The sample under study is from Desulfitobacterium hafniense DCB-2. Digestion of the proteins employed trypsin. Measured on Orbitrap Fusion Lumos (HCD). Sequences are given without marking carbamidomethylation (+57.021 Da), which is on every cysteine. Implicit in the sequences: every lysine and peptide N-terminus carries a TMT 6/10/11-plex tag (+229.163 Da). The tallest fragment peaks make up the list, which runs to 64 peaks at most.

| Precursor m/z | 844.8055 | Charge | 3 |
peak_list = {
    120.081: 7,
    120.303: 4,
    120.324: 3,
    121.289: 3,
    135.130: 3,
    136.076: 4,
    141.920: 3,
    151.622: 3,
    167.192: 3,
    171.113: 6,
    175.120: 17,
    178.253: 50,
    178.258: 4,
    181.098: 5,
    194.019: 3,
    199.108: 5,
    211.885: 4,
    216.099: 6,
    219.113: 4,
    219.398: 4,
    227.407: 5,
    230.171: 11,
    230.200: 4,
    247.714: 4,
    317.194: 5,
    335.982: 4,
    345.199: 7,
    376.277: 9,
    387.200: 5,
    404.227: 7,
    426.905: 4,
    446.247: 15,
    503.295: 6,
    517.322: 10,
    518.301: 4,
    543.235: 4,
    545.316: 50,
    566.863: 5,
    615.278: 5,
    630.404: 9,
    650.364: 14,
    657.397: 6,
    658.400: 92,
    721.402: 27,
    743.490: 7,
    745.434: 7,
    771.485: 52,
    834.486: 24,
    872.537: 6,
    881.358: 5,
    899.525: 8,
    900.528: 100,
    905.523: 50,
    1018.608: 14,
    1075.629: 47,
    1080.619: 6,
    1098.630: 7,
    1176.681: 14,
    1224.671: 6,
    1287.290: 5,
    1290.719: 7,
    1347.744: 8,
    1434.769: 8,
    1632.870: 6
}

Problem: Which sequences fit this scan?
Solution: DTVIIEPTSGNTGIALAFVSAAR (99%)

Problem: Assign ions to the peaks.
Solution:
120.08  immonium F
171.11  internal GI
175.12  y1
181.10  internal PT-H2O
199.11  internal PT
216.10  internal NT
219.11  internal AF
230.17  tag ion
317.19  y3
345.20  b1
387.20  y4-NH3
404.23  y4
446.25  b2
503.30  y5
517.32  a3
545.32  b3
630.40  a4
650.36  y6
658.40  b4
721.40  y7
743.49  a5
771.49  b5
834.49  y8
872.54  a6
900.53  b6
905.52  y9
1018.61  y10
1075.63  y11
1080.62  b8-H2O
1098.63  b8
1176.68  y12
1224.67  b10-H2O
1290.72  y13
1347.74  y14
1434.77  y15
1632.87  y17

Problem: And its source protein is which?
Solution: cysteine synthase (Dhaf_1149, B8G0Z3), residues 67 to 89.

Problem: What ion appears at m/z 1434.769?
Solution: Ion: y15. m/z: 1434.769. Corresponds to the last 15 residues (SGNTGIALAFVSAAR), charge 1+.